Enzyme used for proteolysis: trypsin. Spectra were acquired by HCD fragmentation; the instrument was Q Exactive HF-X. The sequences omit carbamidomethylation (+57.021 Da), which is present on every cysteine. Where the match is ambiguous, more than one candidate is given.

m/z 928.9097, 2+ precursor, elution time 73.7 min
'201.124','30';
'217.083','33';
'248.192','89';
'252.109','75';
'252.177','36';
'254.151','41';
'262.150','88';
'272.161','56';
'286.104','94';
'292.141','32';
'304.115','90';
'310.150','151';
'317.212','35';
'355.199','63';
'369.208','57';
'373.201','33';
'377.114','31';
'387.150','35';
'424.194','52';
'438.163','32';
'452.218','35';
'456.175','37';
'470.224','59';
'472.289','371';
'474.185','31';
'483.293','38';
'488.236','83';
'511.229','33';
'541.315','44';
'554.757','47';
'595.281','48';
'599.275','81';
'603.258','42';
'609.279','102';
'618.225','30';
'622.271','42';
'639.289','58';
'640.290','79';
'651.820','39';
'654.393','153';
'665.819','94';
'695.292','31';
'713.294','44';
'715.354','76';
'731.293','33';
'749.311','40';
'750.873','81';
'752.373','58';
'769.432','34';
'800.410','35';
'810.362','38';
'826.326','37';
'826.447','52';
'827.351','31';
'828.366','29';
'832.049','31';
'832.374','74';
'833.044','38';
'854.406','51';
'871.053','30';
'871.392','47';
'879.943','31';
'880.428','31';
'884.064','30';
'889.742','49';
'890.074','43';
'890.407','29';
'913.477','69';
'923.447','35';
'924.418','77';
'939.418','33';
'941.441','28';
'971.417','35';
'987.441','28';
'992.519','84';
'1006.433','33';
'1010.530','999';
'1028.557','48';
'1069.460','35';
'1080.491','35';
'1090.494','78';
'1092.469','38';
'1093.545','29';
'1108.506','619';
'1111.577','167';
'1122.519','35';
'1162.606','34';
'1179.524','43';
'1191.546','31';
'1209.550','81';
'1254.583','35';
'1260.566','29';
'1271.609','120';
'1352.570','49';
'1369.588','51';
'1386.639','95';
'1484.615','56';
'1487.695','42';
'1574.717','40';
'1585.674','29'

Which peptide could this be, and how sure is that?
ALSTDCTPSGDLS(ph)PLSR (prob. 99%)

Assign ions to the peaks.
262.150 (y2), 472.289 (y4), 639.289 (y5), 752.373 (y6), 924.418 (y8), 1108.506 (y10), 554.757 (y10²⁺), 1209.550 (y11), 1369.588 (y12), 1484.615 (y13), 1585.674 (y14), 272.161 (b3), 488.236 (b5), 749.311 (b7), 541.315 (y5-H3PO4), 654.393 (y6-H3PO4), 769.432 (y7-H3PO4), 826.447 (y8-H3PO4), 913.477 (y9-H3PO4), 1010.530 (y10-H3PO4), 1090.494 (y10-H2O), 1111.577 (y11-H3PO4), 1191.546 (y11-H2O), 1271.609 (y12-H3PO4), 1352.570 (y12-NH3), 1386.639 (y13-H3PO4), 1487.695 (y14-H3PO4), 1574.717 (y15-H3PO4), 254.151 (b3-H2O), 355.199 (b4-H2O), 470.224 (b5-H2O), 828.366 (b8-H2O), 201.124 (internal LS), 217.083 (internal TD), 286.104 (internal STD-H2O), 304.115 (internal STD), 377.114 (internal TDC)

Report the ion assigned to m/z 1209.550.
The signal at m/z 1209.550 is annotated y11: the last 11 residues (TPSGDLSPLSR), charge 1+.